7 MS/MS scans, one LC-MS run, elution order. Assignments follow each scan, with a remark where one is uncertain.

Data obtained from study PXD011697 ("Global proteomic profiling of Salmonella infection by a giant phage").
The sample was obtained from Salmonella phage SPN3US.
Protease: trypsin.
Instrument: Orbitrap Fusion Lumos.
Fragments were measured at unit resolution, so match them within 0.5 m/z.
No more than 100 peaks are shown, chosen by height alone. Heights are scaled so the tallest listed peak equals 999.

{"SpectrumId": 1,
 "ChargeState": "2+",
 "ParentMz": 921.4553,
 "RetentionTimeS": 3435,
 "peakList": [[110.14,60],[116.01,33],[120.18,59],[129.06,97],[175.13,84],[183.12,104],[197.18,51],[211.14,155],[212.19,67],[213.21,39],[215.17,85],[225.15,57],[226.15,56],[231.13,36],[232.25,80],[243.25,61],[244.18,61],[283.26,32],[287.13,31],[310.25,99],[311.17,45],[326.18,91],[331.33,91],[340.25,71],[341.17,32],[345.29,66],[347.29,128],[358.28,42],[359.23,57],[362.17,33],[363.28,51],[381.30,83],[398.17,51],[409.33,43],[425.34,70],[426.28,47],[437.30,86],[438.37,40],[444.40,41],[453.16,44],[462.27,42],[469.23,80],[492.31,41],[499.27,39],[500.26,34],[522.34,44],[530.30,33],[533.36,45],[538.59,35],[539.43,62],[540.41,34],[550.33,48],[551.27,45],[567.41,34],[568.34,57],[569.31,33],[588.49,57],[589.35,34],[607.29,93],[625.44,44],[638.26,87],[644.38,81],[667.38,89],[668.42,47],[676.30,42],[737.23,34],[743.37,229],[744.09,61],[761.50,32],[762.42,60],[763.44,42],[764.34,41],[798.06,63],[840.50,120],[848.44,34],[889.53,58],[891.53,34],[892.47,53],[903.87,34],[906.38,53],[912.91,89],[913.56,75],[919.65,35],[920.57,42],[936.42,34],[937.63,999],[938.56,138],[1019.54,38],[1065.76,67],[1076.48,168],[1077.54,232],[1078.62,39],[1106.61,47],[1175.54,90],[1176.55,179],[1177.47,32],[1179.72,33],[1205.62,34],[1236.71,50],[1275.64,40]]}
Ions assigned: y_13(2+) at 743.37 | y_9 at 1076.48 | y_3 at 347.29 | y_5-18 at 607.29 | y_10 at 1175.54 | b_6 at 667.38 | b_4-18 at 437.30 | a_2 at 215.17 | y_1 at 175.13 | b_3-18 at 340.25 | b_2 at 243.25 | imm H at 110.14 | y_6 at 762.42 | b_5 at 568.34 | b_2-18 at 225.15 | b_5-18 at 550.33 | b_6+i at 668.42 | y_5 at 625.44 | y_4 at 462.27 | b_3 at 358.28 | y_8 at 1019.54 | y_7 at 891.53
Proposed sequence: Q[Deamidated]LDPLVVGQEHYDTAR
Conf.: probable
Also possible: none

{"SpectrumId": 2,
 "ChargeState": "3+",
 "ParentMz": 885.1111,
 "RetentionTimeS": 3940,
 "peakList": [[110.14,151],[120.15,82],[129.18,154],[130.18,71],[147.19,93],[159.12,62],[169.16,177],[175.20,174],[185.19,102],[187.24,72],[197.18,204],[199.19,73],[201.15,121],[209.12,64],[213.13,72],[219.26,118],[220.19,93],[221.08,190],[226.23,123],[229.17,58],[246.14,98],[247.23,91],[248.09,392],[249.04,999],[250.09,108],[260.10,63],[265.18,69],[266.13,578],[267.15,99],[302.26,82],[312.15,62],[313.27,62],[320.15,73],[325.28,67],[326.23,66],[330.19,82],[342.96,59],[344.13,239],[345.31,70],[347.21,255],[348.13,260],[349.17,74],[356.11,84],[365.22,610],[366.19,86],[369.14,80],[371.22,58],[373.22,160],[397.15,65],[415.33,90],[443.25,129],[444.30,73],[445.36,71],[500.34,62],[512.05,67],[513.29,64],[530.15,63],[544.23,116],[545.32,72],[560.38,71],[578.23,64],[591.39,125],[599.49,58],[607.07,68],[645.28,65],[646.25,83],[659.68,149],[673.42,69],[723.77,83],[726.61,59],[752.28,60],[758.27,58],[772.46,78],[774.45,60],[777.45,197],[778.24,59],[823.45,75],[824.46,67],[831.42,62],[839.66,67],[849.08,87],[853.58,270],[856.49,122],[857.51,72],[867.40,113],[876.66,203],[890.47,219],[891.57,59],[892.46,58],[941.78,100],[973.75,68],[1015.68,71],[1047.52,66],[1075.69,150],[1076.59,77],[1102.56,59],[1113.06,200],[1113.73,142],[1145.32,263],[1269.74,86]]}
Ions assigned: b_2-17 at 249.04 | b_3 at 365.22 | b_2 at 266.13 | b_2-18 at 248.09 | y_20(2+) at 1145.32 | b_3-17 at 348.13 | b_3-18 at 347.21 | y_8 at 890.47 | y_7 at 777.45 | y_1 at 175.20 | y_3 at 373.22 | imm H at 110.14 | y_9 at 1075.69 | y_5 at 591.39 | b_5-17 at 544.23 | b_3+i at 366.19 | y_11 at 1269.74 | imm F at 120.15 | y_9+i at 1076.59 | y_3(2+) at 187.24 | y_17(2+) at 973.75 | y_8+i at 891.57
Proposed sequence: QHVPVFVSDEM[Oxidation]VGHK[Carbamidomethyl]LGEFAPTR
Conf.: likely
Also possible: none

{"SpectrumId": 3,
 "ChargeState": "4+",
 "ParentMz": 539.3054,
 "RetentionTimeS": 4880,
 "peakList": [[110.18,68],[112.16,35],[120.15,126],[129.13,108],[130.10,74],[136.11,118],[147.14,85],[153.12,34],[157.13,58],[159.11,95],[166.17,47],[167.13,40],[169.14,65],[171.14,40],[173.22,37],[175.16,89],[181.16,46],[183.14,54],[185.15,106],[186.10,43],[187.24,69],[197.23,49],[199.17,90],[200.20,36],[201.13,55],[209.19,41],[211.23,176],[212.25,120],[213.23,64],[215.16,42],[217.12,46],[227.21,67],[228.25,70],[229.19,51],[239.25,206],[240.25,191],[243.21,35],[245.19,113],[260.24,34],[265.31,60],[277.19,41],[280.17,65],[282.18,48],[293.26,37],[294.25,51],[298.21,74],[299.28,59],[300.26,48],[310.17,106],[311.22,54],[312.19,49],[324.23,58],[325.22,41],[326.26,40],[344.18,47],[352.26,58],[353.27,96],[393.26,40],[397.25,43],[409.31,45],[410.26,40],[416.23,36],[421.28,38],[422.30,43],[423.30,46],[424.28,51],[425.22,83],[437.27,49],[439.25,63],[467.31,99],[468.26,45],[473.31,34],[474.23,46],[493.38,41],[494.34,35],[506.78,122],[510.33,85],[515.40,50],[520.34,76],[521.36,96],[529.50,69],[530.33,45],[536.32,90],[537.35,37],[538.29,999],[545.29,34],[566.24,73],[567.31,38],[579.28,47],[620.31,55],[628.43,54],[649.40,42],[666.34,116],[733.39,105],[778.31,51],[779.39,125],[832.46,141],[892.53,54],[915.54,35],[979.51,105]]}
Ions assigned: nothing assigned
Proposed sequence: unidentified

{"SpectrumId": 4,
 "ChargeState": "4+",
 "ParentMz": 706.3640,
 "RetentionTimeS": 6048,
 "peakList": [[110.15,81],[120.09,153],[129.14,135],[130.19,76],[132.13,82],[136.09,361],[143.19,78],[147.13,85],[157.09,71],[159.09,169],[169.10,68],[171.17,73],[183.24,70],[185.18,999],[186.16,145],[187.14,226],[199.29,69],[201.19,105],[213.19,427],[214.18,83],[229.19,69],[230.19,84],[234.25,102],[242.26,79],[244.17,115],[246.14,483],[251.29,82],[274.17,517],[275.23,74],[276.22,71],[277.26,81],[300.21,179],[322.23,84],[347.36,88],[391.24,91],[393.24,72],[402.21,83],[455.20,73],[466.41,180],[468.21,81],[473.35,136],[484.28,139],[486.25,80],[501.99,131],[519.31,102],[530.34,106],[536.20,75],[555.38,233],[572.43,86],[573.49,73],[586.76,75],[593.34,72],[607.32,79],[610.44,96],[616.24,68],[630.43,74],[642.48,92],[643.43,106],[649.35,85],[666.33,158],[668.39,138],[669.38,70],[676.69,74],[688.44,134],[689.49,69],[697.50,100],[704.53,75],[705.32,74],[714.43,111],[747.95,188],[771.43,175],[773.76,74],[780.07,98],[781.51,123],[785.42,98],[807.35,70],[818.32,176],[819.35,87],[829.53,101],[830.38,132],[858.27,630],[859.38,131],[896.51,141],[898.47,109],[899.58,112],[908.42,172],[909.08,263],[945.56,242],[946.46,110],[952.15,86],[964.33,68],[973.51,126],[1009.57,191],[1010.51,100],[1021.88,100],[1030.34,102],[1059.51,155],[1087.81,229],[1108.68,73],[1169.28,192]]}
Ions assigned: a_2 at 185.18 | y_15(2+) or b_14(2+) at 858.27 | b_2 at 213.19 | imm Y at 136.09 | y_5 at 555.38 | y_19(2+) at 1087.81 | y_20(2+) at 1169.28 | y_9 at 1009.57 | y_13(2+) at 747.95 | b_3 at 300.21 | imm W at 159.09 | y_8 at 896.51 | y_4 at 484.28 | y_6 at 668.39 | y_1-18 at 129.14 | y_17(2+) at 973.51 | y_7 at 781.51 | y_18(2+) at 1030.34 | y_2 at 234.25 | y_14(2+) at 829.53 | y_9+i at 1010.51 | y_7(2+) at 391.24 | y_3 at 347.36 | b_5 at 649.35 | y_1 at 147.13 | imm H at 110.15 | b_4 at 486.25 | y_10 at 1108.68 | y_6+i at 669.38
Proposed sequence: LVSWYDNETGYSNK[Carbamidomethyl]VLDLIAHISK
Conf.: likely
Also possible: none

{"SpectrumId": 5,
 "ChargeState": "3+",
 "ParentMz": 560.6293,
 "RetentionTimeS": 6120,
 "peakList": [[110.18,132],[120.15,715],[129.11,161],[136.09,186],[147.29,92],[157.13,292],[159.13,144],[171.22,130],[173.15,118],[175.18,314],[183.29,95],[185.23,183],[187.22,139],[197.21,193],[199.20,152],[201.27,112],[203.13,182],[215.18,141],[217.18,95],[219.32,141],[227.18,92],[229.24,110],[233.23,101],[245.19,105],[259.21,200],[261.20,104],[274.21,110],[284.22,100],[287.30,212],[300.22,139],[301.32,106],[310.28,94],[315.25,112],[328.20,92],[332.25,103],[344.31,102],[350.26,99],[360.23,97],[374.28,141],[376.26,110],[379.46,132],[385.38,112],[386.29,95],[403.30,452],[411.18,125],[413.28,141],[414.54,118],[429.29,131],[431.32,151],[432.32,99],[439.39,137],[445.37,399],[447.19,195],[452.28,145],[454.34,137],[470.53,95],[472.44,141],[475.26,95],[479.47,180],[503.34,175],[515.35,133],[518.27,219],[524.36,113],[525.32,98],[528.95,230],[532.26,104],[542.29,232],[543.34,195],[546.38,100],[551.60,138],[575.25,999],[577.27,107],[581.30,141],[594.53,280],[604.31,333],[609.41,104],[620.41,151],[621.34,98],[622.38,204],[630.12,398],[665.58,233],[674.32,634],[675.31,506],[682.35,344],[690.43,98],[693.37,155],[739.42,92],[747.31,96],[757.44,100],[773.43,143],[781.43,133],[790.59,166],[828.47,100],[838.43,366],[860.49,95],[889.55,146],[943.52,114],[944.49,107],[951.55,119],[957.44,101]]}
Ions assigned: y_6 at 575.25 | imm F at 120.15 | y_7 at 674.32 | y_4 at 403.30 | b_8-18(2+) at 445.37 | b_5-18 at 604.31 | y_1 at 175.18 | y_1-18 at 157.13 | y_5 at 518.27 | b_2 at 287.30 | b_5 at 622.38 | a_2 at 259.21 | b_4-18 at 503.34 | b_6 at 693.37 | y_8 at 773.43 | b_3 at 374.28 | y_2-17 at 215.18 | b_8(2+) at 454.34 | y_3-18 at 328.20
Proposed sequence: [Delta:H(2)C(2)]-IFSFTALTVVGDGNGR
Conf.: probable
Also possible: none

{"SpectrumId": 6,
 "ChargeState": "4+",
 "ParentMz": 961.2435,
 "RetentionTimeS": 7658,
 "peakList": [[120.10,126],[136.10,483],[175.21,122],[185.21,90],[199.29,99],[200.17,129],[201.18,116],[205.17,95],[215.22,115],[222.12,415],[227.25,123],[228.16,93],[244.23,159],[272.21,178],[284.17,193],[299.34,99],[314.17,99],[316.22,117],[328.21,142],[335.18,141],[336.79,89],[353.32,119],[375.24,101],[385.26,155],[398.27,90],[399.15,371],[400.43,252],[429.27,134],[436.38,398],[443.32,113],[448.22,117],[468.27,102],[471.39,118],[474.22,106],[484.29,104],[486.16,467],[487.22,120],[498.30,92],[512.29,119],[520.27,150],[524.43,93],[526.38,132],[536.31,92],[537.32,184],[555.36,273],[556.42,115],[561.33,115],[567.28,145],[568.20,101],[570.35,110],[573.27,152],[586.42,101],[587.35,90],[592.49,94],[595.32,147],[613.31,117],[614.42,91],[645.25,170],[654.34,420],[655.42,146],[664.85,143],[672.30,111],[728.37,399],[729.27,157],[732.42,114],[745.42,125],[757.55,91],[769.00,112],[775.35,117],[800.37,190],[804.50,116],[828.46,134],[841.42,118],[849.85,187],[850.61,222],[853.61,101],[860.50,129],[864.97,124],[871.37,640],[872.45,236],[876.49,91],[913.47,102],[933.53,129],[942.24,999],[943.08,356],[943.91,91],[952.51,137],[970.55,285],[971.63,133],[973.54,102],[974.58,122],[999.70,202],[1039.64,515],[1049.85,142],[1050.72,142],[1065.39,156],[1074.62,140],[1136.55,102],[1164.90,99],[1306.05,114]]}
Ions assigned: y_18(2+) at 942.24 | b_9 at 871.37 | imm Y at 136.10 | b_5 at 486.16 | b_7-18 at 654.34 | y_7-17 at 728.37 | b_9(2+) at 436.38 | b_10 at 970.55 | y_5-18 or b_6-18 at 555.36 | b_9+i at 872.45 | y_19(2+) at 999.70 | b_8 at 800.37 | b_3 at 272.21 | y_7-17+i at 729.27 | b_4 at 385.26 | y_5 or b_6 at 573.27 | b_7-18+i at 655.42 | b_10+i at 971.63 | y_8 at 860.50 | imm F at 120.10 | y_7 at 745.42 | y_1 at 175.21 | b_5+i at 487.22 | b_7 at 672.30 | y_4 at 474.22 | b_5-18 at 468.27 | y_9 at 973.54 | y_3 at 375.24
Proposed sequence: [Delta:H(2)C(2)]-TGSITSVQAVYVPADDLTDPSPATTFAHLDATVVLSR
Conf.: probable
Also possible: none

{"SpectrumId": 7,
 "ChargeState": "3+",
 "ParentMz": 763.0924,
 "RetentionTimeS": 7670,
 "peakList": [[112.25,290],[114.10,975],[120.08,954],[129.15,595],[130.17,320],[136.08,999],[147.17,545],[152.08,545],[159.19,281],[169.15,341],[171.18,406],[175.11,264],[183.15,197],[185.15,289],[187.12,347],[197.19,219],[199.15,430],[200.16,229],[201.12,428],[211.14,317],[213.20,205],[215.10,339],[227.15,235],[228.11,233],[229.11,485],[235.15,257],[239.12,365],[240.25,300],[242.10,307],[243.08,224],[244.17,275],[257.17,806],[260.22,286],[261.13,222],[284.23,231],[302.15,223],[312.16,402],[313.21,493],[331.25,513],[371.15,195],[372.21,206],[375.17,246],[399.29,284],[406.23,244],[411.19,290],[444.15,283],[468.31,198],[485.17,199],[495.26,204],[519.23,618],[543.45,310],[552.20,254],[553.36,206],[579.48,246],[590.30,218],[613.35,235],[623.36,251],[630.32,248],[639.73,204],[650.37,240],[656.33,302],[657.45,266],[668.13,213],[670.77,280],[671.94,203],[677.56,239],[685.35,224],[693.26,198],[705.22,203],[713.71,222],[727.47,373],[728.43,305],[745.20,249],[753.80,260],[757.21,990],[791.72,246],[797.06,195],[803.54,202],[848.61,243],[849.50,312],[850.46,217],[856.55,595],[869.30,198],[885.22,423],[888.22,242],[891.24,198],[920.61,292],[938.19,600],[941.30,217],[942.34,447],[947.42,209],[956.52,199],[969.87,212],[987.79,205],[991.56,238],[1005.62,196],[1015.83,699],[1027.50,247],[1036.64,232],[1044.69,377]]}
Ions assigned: imm F at 120.08 | y_17(2+) at 942.34 | a_2 at 187.12 | b_2 at 215.10 | a_3 at 244.17 | y_1 at 175.11 | y_3 at 375.17 | b_12(2+) or y_12(2+) at 650.37 | y_19(2+) at 1036.64 | b_2-18 at 197.19 | b_18(2+) at 956.52
Proposed sequence: LTGMAFRIPTPNVSVVDLTVR via the M+1 peak
Conf.: unlikely
Also possible: SLLTNTQQQIKSQTQQVTIK (unlikely)